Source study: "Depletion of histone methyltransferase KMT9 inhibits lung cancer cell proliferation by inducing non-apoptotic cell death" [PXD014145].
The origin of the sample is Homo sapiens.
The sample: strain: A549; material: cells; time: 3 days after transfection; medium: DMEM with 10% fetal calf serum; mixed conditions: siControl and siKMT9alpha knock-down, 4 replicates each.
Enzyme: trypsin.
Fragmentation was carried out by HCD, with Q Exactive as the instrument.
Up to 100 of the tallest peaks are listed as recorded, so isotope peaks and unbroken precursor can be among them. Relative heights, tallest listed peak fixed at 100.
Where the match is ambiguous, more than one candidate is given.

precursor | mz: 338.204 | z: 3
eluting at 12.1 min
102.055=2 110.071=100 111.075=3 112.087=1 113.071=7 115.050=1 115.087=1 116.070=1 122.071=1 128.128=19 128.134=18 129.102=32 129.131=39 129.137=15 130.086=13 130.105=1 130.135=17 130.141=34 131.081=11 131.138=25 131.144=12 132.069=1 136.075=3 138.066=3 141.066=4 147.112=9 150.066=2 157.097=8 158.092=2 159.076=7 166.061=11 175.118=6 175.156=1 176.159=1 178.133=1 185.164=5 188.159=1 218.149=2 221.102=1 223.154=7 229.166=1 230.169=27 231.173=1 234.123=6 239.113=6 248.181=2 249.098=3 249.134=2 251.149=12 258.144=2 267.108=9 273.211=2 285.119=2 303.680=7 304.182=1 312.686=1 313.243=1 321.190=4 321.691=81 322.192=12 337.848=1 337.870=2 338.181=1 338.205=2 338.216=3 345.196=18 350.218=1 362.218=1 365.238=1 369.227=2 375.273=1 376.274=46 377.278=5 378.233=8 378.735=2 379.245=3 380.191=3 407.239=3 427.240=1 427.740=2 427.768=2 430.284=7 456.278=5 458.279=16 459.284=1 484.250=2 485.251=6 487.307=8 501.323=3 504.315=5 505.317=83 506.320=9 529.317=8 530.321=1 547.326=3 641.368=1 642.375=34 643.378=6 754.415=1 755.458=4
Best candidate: TGVIHEK[+229.1629]
Conf.: secure
Other candidates: none in contention
Mods: a TMT 6/10/11-plex tag on K7 | Calculated mass: 1011.5916 Da | Matched intensity: 78% | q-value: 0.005 | Organism: Homo sapiens | Order not shown by the fragments: none
Peak labels:
* 110.071 = immonium H
* 505.317 = y2+
* 321.691 = y3++
* 376.274 = y1+
* 129.131 = reporter
* 642.375 = y3+
* 130.141 = reporter
* 129.102 = int GV-CO
* 230.169 = cleaved tag
* 131.138 = reporter
* 128.128 = reporter
* 128.134 = reporter
* 130.135 = reporter
* 129.137 = reporter
* 131.144 = reporter
* 322.192 = y3++ 13C
* 251.149 = int IH
* 506.320 = y2+ 13C
* 267.108 = int HE
* 157.097 = int GV
* 487.307 = y2-H2O+
* 378.233 = y4++
* 223.154 = int IH-CO
* 159.076 = b2+
* 239.113 = int HE-CO
* 643.378 = y3+ 13C
* 377.278 = y1+ 13C
* 456.278 = y6++
* 755.458 = y4+
* 141.066 = b2-H2O+
* 380.191 = int IHE
* 111.075 = immonium H 13C
* 407.239 = int GVIH
* 249.098 = int HE-H2O
* 102.055 = immonium E
* 369.227 = y4-H2O++
* 258.144 = b3+
* 338.205 = p+++
* 378.735 = y4++ 13C
* 427.768 = y5++
* 350.218 = int VIH
* 312.686 = y3-H2O++
* 231.173 = cleaved tag 13C